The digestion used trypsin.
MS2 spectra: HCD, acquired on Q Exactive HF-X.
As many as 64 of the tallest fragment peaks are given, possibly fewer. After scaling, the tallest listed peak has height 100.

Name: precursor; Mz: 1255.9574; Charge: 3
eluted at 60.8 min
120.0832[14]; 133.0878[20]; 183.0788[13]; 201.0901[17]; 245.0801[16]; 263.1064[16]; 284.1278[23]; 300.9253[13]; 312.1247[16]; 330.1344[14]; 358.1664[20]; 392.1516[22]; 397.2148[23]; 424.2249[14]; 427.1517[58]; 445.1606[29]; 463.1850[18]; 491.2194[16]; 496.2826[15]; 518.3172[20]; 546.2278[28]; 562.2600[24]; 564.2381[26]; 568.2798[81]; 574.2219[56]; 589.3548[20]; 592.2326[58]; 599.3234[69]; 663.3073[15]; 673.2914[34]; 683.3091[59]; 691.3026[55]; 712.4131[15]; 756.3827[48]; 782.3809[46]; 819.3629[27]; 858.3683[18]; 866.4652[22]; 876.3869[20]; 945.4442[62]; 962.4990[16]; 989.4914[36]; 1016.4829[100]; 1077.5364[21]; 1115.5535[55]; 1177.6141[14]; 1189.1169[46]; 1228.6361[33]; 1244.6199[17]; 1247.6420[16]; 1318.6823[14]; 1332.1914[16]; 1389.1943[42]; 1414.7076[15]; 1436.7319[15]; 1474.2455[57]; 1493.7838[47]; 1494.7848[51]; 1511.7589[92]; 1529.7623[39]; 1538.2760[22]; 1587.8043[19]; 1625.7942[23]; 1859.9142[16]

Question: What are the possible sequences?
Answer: EAEDFVQGINSAQPAHIVAYNPGELVAYVDGSYNK, near certain, 99%

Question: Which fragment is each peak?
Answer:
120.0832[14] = imm(F); 133.0878[20] = ?; 183.0788[13] = b2-H2O; 201.0901[17] = b2; 245.0801[16] = internal ED; 263.1064[16] = internal DF; 284.1278[23] = internal PGE; 300.9253[13] = ?; 312.1247[16] = b3-H2O; 330.1344[14] = b3; 358.1664[20] = ?; 392.1516[22] = internal EDF; 397.2148[23] = internal PGEL; 424.2249[14] = y3; 427.1517[58] = b4-H2O; 445.1606[29] = b4; 463.1850[18] = internal AEDF; 491.2194[16] = internal EDFV; 496.2826[15] = internal PGELV; 518.3172[20] = internal PAHIV; 546.2278[28] = ?; 562.2600[24] = ?; 564.2381[26] = a5; 568.2798[81] = y5; 574.2219[56] = b5-H2O; 589.3548[20] = internal PAHIVA; 592.2326[58] = b5; 599.3234[69] = ?; 663.3073[15] = a6; 673.2914[34] = b6-H2O; 683.3091[59] = y6; 691.3026[55] = b6; 712.4131[15] = ?; 756.3827[48] = y14++; 782.3809[46] = y7; 819.3629[27] = b7; 858.3683[18] = b8-H2O; 866.4652[22] = ?; 876.3869[20] = b8; 945.4442[62] = y8; 962.4990[16] = ?; 989.4914[36] = b19++; 1016.4829[100] = y9; 1077.5364[21] = ?; 1115.5535[55] = y10; 1177.6141[14] = ?; 1189.1169[46] = y22++; 1228.6361[33] = y11; 1244.6199[17] = y23-NH3++; 1247.6420[16] = ?; 1318.6823[14] = ?; 1332.1914[16] = ?; 1389.1943[42] = y26++; 1414.7076[15] = y13; 1436.7319[15] = y27-H2O++; 1474.2455[57] = y28++; 1493.7838[47] = ?; 1494.7848[51] = ?; 1511.7589[92] = y14; 1529.7623[39] = y29-NH3++; 1538.2760[22] = y29++; 1587.8043[19] = y30++; 1625.7942[23] = y15; 1859.9142[16] = y17

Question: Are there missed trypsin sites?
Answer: Count: 0.

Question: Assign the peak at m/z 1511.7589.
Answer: m/z 1511.7589, ion y14, the last 14 residues (PGELVAYVDGSYNK), charge 1+.

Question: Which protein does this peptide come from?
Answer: ribonuclease H (CNY62_00415, A0A1D2LYM6, Brochothrix thermosphacta), residues 44 to 78 (other genes whose proteins hold it: 1).